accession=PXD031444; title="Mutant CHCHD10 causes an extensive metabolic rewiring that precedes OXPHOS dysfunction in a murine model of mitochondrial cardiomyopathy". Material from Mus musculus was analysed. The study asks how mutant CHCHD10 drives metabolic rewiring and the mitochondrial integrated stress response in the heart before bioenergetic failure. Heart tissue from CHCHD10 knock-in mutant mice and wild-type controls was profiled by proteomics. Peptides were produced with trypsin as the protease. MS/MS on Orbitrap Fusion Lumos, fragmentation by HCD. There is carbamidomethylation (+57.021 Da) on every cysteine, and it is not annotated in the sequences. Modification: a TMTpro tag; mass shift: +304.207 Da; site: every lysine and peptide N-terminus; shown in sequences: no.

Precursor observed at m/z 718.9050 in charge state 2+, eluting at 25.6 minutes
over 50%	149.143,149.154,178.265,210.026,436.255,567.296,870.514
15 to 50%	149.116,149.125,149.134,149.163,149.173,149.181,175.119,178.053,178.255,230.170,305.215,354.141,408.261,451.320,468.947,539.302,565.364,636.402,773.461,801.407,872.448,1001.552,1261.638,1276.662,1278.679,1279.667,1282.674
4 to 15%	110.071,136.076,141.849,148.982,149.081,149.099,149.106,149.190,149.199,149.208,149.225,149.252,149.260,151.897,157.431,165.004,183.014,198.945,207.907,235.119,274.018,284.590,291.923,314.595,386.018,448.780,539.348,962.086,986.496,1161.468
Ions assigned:
451.320,y1 +K
565.364,y2 +N
636.402,y3 +A
773.461,y4 +H
870.514,y5 +P
1001.552,y6 +M
436.255,b1 +M
567.296,b2 +M
801.407,b4 +PH
872.448,b5 +A
986.496,b6 +N
408.261,a1
539.302,a2
110.071,Imm-H
305.215,tag ion
Likeliest peptide: MMPHANK (99%)
Calculated monoisotopic mass: 1435.7925 Da
Mass error: +2.0 ppm
Intensity explained: 34%
From protein: Apolipoprotein A-IV (Apoa4, P06728)
Protein's organism: Mus musculus